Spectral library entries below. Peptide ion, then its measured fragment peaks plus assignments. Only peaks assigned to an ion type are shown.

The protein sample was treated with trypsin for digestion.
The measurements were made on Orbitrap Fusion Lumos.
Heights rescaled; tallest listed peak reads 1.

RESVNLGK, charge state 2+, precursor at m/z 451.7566
BEGIN PEAKS
pk 129.102 0.49 (y1-H2O)
pk 130.086 0.29 (y1-NH3)
pk 147.112 0.33 (y1)
pk 186.124 0.15 (y2-H2O)
pk 204.134 0.42 (y2)
pk 269.124 0.10 (b2-NH3)
pk 286.150 0.11 (b2)
pk 317.218 0.10 (y3)
pk 373.178 0.12 (b3)
pk 443.242 0.11 (precursor-NH3^2)
pk 444.256 0.10 (a4)
pk 472.250 0.29 (b4)
pk 569.270 0.08 (b5-NH3)
pk 586.292 1.00 (b5)
pk 671.381 0.58 (a6)
pk 699.371 0.17 (b6)
pk 728.405 0.13 (a7)
pk 756.399 0.39 (b7)
END PEAKS
P(correct): 0.99

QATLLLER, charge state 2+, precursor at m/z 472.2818
BEGIN PEAKS
pk 101.071 0.06 (a1)
pk 172.108 0.14 (a2)
pk 175.119 0.33 (y1)
pk 182.092 0.23 (b2-H2O)
pk 183.077 0.07 (b2-NH3)
pk 187.144 0.12 (TL-CO internal)
pk 199.180 0.06 (LL-CO internal)
pk 200.103 0.08 (b2)
pk 215.139 0.05 (TL internal)
pk 227.175 0.04 (LL internal)
pk 283.138 0.08 (b3-H2O)
pk 284.123 0.09 (b3-NH3)
pk 287.135 0.06 (y2-NH3)
pk 304.161 0.17 (y2)
pk 328.223 0.03 (TLL internal)
pk 396.226 0.05 (b4-H2O)
pk 397.207 0.09 (b4-NH3)
pk 400.218 0.05 (y3-NH3)
pk 417.245 0.61 (y3)
pk 509.304 0.05 (b5-H2O)
pk 513.305 0.04 (y4-NH3)
pk 530.328 1.00 (y4)
pk 643.412 0.43 (y5)
pk 744.459 0.89 (y6)
pk 815.494 0.19 (y7)
END PEAKS
P(correct): 0.99

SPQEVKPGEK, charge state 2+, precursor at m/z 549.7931
BEGIN PEAKS
pk 101.071 0.16 (Q immonium)
pk 129.102 0.17 (y1-H2O)
pk 130.086 0.05 (y1-NH3)
pk 147.112 0.10 (y1)
pk 157.097 0.32 (a2)
pk 185.092 0.20 (b2)
pk 198.123 0.03 (PQ-CO internal)
pk 226.118 0.12 (PQ internal)
pk 258.108 0.04 (QE internal)
pk 258.144 0.03 (y2-H2O)
pk 276.156 0.04 (y2)
pk 284.125 0.05 (PGE internal)
pk 295.139 0.06 (b3-H2O)
pk 313.147 0.05 (b3)
pk 333.179 0.05 (y3)
pk 355.161 0.07 (PQE internal)
pk 357.177 0.04 (QEV internal)
pk 412.218 0.08 (b8^2)
pk 430.228 0.71 (y4)
pk 448.744 0.20 (y8-H2O^2)
pk 454.229 0.03 (PQEV internal)
pk 497.273 0.03 (y9-H2O^2)
pk 540.788 0.13 (precursor-H2O^2)
pk 558.323 0.22 (y5)
pk 657.392 0.25 (y6)
pk 768.421 0.07 (y7-H2O)
pk 786.433 0.51 (y7)
pk 897.468 0.61 (y8-NH3)
pk 914.492 0.50 (y8)
pk 952.473 0.05 (b9)
pk 1011.545 1.00 (y9)
END PEAKS
P(correct): 0.99

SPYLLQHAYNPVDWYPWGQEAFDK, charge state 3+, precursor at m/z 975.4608
BEGIN PEAKS
pk 136.075 0.16 (Y immonium)
pk 157.097 0.05 (a2)
pk 159.091 0.24 (W immonium)
pk 185.092 0.05 (b2)
pk 256.144 0.08 (PW-CO internal)
pk 262.138 0.05 (y2)
pk 284.138 0.09 (PW internal)
pk 312.155 0.24 (PVD internal)
pk 348.155 0.12 (b3)
pk 409.210 0.05 (y3)
pk 426.199 0.04 (NPVD internal)
pk 461.240 0.06 (b4)
pk 469.221 0.09 (PWGQ internal)
pk 480.246 0.08 (y4)
pk 486.208 0.04 (HAYN internal)
pk 574.325 0.05 (b5)
pk 598.259 0.06 (PWGQE internal)
pk 609.289 0.07 (y5)
pk 669.300 0.08 (PWGQEA internal)
pk 702.383 0.04 (b6)
pk 794.365 0.28 (y7)
pk 811.443 0.04 (a7)
pk 839.433 0.14 (b7)
pk 910.477 0.19 (b8)
pk 980.445 0.16 (y8)
pk 1059.487 0.06 (y9-H2O)
pk 1073.533 0.15 (b9)
pk 1077.498 1.00 (y9)
pk 1170.569 0.06 (b10-NH3)
pk 1187.581 0.56 (b10)
pk 1240.550 0.07 (y10)
pk 1284.628 0.06 (b11)
pk 1498.733 0.18 (b13)
pk 1541.668 0.06 (y12)
END PEAKS
P(correct): 0.99

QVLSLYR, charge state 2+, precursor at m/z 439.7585
BEGIN PEAKS
pk 101.071 0.02 (a1)
pk 136.076 0.07 (Y immonium)
pk 158.092 0.05 (y1-NH3)
pk 173.128 0.07 (LS-CO internal)
pk 175.118 0.20 (y1)
pk 183.113 0.33 (LS-H2O internal)
pk 200.139 0.26 (a2)
pk 201.123 0.05 (LS internal)
pk 210.123 0.17 (b2-H2O)
pk 211.107 0.03 (b2-NH3)
pk 228.133 0.07 (b2)
pk 321.155 0.15 (y2-NH3)
pk 323.206 0.04 (b3-H2O)
pk 324.190 0.02 (b3-NH3)
pk 338.181 0.14 (y2)
pk 411.223 0.02 (b4-NH3)
pk 434.236 0.03 (y3-NH3)
pk 451.265 0.20 (y3)
pk 521.272 0.03 (y4-NH3)
pk 538.297 0.85 (y4)
pk 633.370 0.04 (y5-H2O)
pk 634.356 0.04 (y5-NH3)
pk 651.381 1.00 (y5)
pk 750.450 0.09 (y6)
END PEAKS
P(correct): 0.99

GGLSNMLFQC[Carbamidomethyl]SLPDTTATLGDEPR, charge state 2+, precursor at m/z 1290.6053
BEGIN PEAKS
pk 175.118 0.08 (y1)
pk 202.081 0.06 (SN internal)
pk 228.134 0.04 (b3)
pk 255.144 0.05 (y2-NH3)
pk 272.171 0.66 (y2)
pk 276.133 0.04 (FQ internal)
pk 315.167 0.05 (b4)
pk 333.121 0.06 (SNM internal)
pk 359.174 0.04 (NML internal)
pk 401.215 0.32 (y3)
pk 412.183 0.06 (b5-NH3)
pk 516.242 0.04 (y4)
pk 543.220 0.19 (b6-NH3)
pk 560.249 0.11 (b6)
pk 573.262 0.16 (y5)
pk 656.305 0.10 (b7-NH3)
pk 686.342 0.11 (y6)
pk 787.394 0.15 (y7)
pk 858.432 0.13 (y8)
pk 959.477 0.04 (y9)
pk 1060.522 0.45 (y10)
pk 1254.584 0.06 (y12-H2O)
pk 1272.603 1.00 (y12)
pk 1385.686 0.14 (y13)
pk 1472.719 0.06 (y14)
pk 1632.749 0.06 (y15)
END PEAKS
P(correct): 0.99